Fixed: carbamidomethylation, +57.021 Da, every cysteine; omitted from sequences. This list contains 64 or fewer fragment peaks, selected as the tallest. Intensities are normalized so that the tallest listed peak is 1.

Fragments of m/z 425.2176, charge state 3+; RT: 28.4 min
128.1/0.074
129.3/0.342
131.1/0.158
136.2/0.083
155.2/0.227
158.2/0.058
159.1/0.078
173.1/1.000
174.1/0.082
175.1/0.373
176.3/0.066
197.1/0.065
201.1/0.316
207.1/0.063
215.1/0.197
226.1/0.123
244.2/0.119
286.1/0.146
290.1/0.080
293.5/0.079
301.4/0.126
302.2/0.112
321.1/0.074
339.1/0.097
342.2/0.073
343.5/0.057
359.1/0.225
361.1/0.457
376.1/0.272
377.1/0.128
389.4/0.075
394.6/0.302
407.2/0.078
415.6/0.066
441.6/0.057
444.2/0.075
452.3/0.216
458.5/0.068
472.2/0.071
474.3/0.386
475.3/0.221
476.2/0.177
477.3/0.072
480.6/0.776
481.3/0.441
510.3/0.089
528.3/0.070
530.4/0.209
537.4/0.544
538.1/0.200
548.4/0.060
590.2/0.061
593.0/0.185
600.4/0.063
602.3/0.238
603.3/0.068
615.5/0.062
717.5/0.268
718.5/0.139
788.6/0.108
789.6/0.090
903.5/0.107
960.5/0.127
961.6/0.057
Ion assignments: 173.1 -> a2, 175.1 -> y1, 201.1 -> b2, 244.2 -> y2-H2O, 286.1 -> a3, 359.1 -> y7(2+), 452.3 -> y9(2+), 480.6 -> y10(2+), 537.4 -> y11(2+), 593.0 -> y12-H2O(2+), 717.5 -> y7, 718.5 -> y7+i, 903.5 -> y9, 960.5 -> y10, 961.6 -> y10+i
Proposed sequence: AELGGEGDVLASR (90%)
Mods: none
Chemical formula: C52H88N16O21
Theoretical neutral mass: 1272.6310 Da
Explained intensity: 41%
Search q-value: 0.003
Protein: AMP-binding protein (KEC54_21200, A0AAX3WDW5)
Location: 198-210
Organism: Methylorubrum extorquens

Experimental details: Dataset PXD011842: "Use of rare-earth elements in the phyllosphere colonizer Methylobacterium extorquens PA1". The biological source of the sample is Methylorubrum extorquens PA1. Sample details: strain: PA1; material: bacterial cells; setting: in planta (Arabidopsis thaliana phyllosphere). Peptides were produced with trypsin as the protease. Recorded with HCD fragmentation (instrument: Orbitrap Fusion). Fragment masses are of low resolution, good to about 0.5 m/z.